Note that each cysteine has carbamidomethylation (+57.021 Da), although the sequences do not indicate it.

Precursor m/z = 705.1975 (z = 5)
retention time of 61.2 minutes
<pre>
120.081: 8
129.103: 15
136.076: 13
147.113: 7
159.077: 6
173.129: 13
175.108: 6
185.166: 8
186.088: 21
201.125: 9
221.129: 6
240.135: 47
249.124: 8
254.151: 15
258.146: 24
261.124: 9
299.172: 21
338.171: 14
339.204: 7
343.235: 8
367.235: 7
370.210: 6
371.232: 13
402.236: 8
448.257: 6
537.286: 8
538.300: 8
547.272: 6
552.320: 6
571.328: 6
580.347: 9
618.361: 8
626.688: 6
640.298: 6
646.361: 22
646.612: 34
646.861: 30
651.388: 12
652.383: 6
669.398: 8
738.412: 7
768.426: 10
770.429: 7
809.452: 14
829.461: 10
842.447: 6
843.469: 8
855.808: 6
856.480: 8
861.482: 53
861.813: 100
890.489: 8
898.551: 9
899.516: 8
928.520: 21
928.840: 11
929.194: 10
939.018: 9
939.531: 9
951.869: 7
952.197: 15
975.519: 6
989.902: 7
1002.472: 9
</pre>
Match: ASVLGQLASLPGLNLGSLKDKAQATLGDLKQSAEK
Estimated confidence: uncertain
Alternatives: none in contention
Ions assigned:
mz,ion
129.103,y1-H2O
147.113,y1
159.077,b2
240.135,b3-H2O
258.146,b3
299.172,int. LGQ
343.235,a4
370.210,int. GQLA
371.232,b4
402.236,y7^2+
538.300,b6-H2O
552.320,int. PGLNLG
651.388,b7-H2O
669.398,b7
809.452,b9-H2O
861.482,y25^3+
861.813,y25^3+ 13C
951.869,y28^3+
952.197,y28^3+ 13C
975.519,y9

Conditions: Derived from Homo sapiens. Digestion: trypsin. Fragmentation type: HCD.